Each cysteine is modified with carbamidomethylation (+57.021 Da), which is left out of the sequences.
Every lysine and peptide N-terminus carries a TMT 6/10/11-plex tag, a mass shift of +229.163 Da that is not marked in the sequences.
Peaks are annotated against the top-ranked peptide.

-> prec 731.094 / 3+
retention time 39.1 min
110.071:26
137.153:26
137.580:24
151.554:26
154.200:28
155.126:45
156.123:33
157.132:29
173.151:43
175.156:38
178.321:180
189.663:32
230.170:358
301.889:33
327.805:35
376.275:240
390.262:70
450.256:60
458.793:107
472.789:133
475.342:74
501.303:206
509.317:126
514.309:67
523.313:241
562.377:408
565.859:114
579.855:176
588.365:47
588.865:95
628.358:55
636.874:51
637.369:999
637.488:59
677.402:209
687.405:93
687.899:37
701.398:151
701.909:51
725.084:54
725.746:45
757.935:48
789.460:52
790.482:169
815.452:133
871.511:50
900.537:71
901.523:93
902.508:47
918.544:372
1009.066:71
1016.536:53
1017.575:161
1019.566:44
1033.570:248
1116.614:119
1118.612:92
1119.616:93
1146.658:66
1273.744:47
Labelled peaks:
ion	m/z
y1	376.275
y2	475.342
y3	562.377
y4	677.402
y5	790.482
y6	918.544
y7	1033.570
y8	1146.658
y11(2+)	871.511
b2	450.256
b4(2+)	472.789
b5(2+)	523.313
b6(2+)	579.855
b7	1273.744
b7(2+)	637.369
b8(2+)	701.398
b9(2+)	757.935
b10(2+)	815.452
y6-18	900.537
y6-17	901.523
y7-17	1016.536
b5-18(2+)	514.309
b7-18(2+)	628.358
p-18(3+)	725.084
imm. H	110.071
cleaved tag	230.170
Sequence: GYKHTLN(+0.98)QIDSVK
ID confidence: near certain
Alternatives: n/a
Elemental formula: C90[13C]12H166N21[15N]3O28 | Calculated monoisotopic mass: 2190.2617 Da | Share of listed intensity explained: 66% | Backbone bonds with an ion: 10 of 12 | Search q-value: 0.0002 | Protein: Alpha-2-HS-glycoprotein (AHSG, P12763) | Organism: Bos taurus

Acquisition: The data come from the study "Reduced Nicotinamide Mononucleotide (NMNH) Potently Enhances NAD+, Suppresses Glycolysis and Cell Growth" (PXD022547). The sample was obtained from Homo sapiens. Experimental condition: material: cultured cells. Peptides were produced with trypsin as the protease. Fragmentation was carried out by HCD, with Orbitrap Fusion Lumos as the instrument.